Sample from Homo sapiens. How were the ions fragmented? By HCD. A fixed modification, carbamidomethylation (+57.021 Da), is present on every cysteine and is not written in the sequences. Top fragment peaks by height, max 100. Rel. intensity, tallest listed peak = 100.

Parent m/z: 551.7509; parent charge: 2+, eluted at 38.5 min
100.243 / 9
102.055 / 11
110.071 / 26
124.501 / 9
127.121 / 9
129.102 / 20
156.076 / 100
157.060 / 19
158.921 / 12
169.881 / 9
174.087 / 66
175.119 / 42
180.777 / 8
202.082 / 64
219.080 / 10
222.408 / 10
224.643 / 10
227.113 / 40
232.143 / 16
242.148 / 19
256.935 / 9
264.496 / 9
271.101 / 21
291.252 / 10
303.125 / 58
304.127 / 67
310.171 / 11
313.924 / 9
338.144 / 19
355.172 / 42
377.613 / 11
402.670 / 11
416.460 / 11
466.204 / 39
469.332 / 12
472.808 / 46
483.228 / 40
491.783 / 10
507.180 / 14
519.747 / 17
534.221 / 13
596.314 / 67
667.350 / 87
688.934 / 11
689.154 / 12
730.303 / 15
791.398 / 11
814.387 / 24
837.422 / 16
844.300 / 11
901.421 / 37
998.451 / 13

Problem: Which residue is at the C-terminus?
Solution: Histidine, symbol H.

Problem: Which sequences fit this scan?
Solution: NSSM(ox)ALQQAH
Confidence in the match: 99%

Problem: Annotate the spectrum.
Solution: imm(H) at 110.071, y1 at 156.076, a2 at 174.087, b2 at 202.082, int(M(ox)A) at 219.080, y2 at 227.113, int(LQ) at 242.148, b3-H2O at 271.101, y3-NH3 at 338.144, y3 at 355.172, y4-NH3 at 466.204, y4 at 483.228, b5 at 507.180, p-CH4SO 2+ at 519.747, y5 at 596.314, y6 at 667.350, y7 at 814.387, y8-CH4SO at 837.422, y8 at 901.421